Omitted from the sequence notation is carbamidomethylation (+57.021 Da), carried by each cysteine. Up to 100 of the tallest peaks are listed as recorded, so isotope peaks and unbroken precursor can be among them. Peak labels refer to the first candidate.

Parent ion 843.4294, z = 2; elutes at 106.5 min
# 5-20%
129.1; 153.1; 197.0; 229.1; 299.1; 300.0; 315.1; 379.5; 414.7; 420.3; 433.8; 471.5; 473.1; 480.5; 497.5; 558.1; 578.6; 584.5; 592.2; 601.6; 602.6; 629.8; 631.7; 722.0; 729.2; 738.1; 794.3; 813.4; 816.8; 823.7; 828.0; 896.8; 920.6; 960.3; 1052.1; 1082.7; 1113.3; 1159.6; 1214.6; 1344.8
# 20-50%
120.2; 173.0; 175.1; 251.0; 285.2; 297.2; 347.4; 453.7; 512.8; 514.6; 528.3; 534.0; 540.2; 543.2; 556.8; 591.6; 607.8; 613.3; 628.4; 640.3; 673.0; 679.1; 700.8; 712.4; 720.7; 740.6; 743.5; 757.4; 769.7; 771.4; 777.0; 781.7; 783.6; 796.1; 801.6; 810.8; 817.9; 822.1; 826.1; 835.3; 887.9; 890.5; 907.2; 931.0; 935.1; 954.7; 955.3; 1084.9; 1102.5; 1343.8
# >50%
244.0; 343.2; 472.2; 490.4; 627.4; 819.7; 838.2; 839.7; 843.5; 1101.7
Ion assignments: imm F 120.2; b1 173.0; y1 175.1; b2 244.0; a3 315.1; b3 343.2; y7^2 420.3; b4 472.2; b4 isotope 473.1; y4 490.4; y5 627.4; y5 isotope 628.4; y12^2 722.0; y6 740.6; precursor-NH3^2 835.3; y7 839.7; y8 954.7; y9 1101.7; y9 isotope 1102.5; y10 1214.6; y11 1343.8; y11 isotope 1344.8
Possible sequences:
- [+43.0058]-EAVELFDVIHSLDR (confidence 90%)
Calculated mass: 1684.8420 Da; Precursor mass error: +1.3 ppm; Cleavages seen: 11 of 13; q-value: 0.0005; Measured neutral mass: 1684.844 Da; Order taken from the database: S11-D13

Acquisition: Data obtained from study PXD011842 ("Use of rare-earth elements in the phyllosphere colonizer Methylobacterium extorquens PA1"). The specimen is from Methylorubrum extorquens PA1. Sample details: strain: PA1; material: bacterial cells. The digestion used trypsin. Fragmentation was carried out by HCD, with Orbitrap Fusion as the instrument. Expect fragment mass errors of up to 0.5 m/z.